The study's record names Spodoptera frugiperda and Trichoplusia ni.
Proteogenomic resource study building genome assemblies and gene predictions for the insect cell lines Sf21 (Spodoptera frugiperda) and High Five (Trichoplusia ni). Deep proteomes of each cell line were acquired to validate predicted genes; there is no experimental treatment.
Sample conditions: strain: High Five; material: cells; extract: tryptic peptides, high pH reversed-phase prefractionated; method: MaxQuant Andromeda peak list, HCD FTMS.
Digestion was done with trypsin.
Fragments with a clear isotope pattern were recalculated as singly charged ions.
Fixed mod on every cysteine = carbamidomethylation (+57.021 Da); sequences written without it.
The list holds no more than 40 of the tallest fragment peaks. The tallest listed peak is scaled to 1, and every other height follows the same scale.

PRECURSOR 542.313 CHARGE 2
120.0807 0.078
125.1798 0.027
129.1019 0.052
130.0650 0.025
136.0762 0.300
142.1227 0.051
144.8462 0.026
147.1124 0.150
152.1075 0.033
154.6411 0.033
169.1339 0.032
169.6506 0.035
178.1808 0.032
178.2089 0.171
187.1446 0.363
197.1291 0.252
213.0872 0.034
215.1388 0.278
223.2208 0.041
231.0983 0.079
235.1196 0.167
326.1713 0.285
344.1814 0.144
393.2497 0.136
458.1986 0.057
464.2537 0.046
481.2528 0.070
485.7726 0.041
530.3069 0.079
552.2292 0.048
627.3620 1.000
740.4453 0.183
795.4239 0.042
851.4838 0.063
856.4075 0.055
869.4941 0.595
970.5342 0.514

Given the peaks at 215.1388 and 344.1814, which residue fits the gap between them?
Measured gap 129.0426 versus residue mass 129.0426: a match to glutamate (E).

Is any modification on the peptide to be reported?
None.

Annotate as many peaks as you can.
y1 (147.1124), y3 (393.2497), y4 (530.3069), y5 (627.3620), y6 (740.4453), y7 (869.4941), y8 (970.5342), y8(2+) (485.7726), b2 (215.1388), b3 (344.1814), y1-18 (129.1019), y7-18 (851.4838), b2-18 (197.1291), b3-18 (326.1713), a2 (187.1446), internal TE-18 (213.0872), internal TE (231.0983), internal PH (235.1196), internal PHFV (481.2528), imm. F (120.0807)

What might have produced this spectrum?
LTELPHFVK
Reliability: almost certain, 99%

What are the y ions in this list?
y1, y3, y4, y5, y6, y7 and y8.